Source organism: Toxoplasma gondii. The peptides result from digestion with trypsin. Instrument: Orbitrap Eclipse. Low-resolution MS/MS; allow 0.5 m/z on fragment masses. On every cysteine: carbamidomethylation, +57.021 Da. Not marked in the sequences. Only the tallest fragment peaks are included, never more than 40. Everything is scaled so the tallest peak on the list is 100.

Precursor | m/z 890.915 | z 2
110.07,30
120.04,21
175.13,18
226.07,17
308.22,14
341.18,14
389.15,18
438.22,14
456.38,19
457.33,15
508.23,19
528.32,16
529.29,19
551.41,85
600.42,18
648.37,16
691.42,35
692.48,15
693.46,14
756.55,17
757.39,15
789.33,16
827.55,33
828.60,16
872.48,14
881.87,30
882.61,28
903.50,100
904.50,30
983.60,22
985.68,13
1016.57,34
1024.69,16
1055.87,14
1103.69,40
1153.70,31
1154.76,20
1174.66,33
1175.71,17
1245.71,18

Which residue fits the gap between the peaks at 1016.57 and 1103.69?
Taking the difference yields 87.12, in agreement with serine (S), residue mass 87.03.

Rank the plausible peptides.
VCEFAASLPDGGTAETR (confident)

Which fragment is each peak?
903.50 (y9), 1103.69 (y11), 691.42 (y7), 1016.57 (y10), 1174.66 (y12), 881.87 (p-H2O++), 904.50 (y9 isotope), 120.04 (F immonium), 508.23 (a4), 389.15 (b3), 1245.71 (y13), 175.13 (y1), 1175.71 (y12 isotope), 789.33 (y8-NH3), 692.48 (y7 isotope)

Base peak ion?
That's y9 at m/z 903.50, in other words the last 9 residues (PDGGTAETR), charge 1+.

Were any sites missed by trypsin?
None were missed.

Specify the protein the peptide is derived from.
mannosyl-oligosaccharide glucosidase (TGME49_242020, S8GPY2), residues 968 to 984.